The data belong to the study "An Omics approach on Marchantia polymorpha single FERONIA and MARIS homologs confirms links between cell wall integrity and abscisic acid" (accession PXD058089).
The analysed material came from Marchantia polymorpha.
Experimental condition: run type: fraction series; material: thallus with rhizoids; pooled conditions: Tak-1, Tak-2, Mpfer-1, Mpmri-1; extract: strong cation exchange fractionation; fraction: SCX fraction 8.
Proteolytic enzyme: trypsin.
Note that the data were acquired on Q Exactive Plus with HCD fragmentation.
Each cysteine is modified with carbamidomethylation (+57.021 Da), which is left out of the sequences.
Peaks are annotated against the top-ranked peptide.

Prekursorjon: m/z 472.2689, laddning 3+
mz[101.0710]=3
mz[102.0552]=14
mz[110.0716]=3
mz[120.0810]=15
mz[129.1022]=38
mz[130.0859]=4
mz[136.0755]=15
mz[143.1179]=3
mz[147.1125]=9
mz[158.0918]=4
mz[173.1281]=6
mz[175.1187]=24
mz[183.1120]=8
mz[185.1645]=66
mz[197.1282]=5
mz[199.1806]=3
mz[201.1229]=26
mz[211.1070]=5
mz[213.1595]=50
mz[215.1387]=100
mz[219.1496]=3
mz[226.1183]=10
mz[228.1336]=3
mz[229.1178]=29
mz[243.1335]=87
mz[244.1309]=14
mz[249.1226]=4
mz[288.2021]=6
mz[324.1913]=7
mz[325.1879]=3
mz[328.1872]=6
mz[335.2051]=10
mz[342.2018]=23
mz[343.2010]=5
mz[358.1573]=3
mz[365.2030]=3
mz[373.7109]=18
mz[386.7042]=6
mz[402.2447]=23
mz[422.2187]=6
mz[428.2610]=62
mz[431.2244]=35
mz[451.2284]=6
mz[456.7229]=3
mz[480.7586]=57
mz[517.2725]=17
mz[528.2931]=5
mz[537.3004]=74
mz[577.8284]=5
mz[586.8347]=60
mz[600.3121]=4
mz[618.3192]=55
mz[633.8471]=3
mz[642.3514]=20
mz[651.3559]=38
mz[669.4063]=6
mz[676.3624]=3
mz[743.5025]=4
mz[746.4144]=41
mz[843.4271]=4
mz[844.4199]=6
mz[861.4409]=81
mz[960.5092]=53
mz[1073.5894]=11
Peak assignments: a2+ = 215.1387; b2+ = 243.1335; y7+ = 861.4409; y9++ = 537.3004; internal VL-CO = 185.1645; y10++ = 586.8347; y8++ = 480.7586; y5+ = 618.3192; y8+ = 960.5092; internal VL = 213.1595; y6+ = 746.4144; y11++ = 651.3559; y7++ = 431.2244; internal EV = 229.1178; internal EV-CO = 201.1229; y1+ = 175.1187; b3+ = 342.2018; y3+ = 402.2447; y11-H2O++ = 642.3514; y6++ = 373.7109; y4+ = 517.2725; Imm-E = 102.0552; internal DK = 244.1309; y9+ = 1073.5894; b3-H2O+ = 324.1913; y2+ = 288.2021; internal LVD = 328.1872; y7-H2O++ = 422.2187; y7-NH3+ = 844.4199; y10-H2O++ = 577.8284; y9-H2O++ = 528.2931; internal EV-H2O = 211.1070; y7-H2O+ = 843.4271; y1-NH3+ = 158.0918; y5-H2O+ = 600.3121; internal NL = 228.1336
Peptide: IEVLVDKTDNLR (prob. 99%)
Error: +1.5 ppm
Backbone bonds with an ion: 11 of 11
Stretches of unproven order: none